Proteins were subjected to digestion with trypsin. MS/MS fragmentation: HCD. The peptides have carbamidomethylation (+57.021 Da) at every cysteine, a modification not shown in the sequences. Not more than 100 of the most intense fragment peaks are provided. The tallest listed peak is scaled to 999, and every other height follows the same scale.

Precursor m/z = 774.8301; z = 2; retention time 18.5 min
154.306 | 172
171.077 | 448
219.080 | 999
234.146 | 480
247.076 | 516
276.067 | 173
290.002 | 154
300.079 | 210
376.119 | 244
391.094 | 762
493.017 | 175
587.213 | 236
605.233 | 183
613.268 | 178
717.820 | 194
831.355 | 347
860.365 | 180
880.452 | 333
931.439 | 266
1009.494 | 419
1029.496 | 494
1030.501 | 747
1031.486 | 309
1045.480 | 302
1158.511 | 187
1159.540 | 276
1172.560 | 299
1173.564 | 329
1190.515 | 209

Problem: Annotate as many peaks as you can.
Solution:
234.146 y2
276.067 b2
391.094 b3
587.213 b5-H2O
605.233 b5
831.355 y7
1045.480 y9

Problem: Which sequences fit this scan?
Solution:
- DCDITLHDTEDSK [0.99]

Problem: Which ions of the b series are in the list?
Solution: b2, b3 and b5.